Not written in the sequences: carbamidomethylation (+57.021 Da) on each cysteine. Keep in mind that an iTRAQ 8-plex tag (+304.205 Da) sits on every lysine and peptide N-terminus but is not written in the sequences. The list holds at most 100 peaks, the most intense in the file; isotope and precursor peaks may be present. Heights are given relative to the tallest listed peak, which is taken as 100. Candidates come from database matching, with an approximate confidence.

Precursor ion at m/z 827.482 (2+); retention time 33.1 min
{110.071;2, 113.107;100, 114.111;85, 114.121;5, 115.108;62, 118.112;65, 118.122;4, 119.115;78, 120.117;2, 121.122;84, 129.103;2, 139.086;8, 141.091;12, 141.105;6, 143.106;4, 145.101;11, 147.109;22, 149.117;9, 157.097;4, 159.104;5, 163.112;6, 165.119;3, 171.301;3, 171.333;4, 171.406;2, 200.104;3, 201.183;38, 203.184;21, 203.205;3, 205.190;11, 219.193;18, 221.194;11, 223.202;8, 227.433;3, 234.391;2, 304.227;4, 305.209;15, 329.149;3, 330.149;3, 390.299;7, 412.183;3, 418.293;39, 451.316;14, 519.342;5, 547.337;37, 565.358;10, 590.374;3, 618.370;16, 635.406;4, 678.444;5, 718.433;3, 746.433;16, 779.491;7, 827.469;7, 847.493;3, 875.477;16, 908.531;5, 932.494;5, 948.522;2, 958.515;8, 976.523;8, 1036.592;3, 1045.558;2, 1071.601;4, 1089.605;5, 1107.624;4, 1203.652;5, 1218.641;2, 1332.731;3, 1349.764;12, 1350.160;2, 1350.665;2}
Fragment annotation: 113.107: reporter, 114.111: reporter, 114.121: reporter, 115.108: reporter, 118.112: reporter, 118.122: reporter, 119.115: reporter, 120.117: reporter, 121.122: reporter, 200.104: AQ internal, 305.209: cleaved tag, 390.299: a1, 418.293: b1, 451.316: y1, 519.342: a2, 547.337: b2, 565.358: y2, 590.374: a3, 618.370: b3, 678.444: y3, 718.433: a4, 746.433: b4, 779.491: y4, 875.477: b5, 908.531: y5, 948.522: a6, 958.515: b6-H2O, 976.523: b6, 1036.592: y6, 1071.601: b7-H2O, 1089.605: b7, 1107.624: y7, 1203.652: b8
Proposed peptide: LEAQETLNK (firm)
Matched intensity: 72%
Bonds covered: 8 of 8
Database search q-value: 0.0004
Measured neutral mass: 1652.949 Da
Order not fixed by the main ion series: none

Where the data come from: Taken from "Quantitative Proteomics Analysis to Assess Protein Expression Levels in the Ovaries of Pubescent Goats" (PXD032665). The sample was sourced from Capra hircus. Sample details: strain: Anhui white goat; material: ovary; itraq mix: prepubertal and pubertal ovaries. The sample was digested using trypsin. Mass spectrometer used: Q Exactive HF.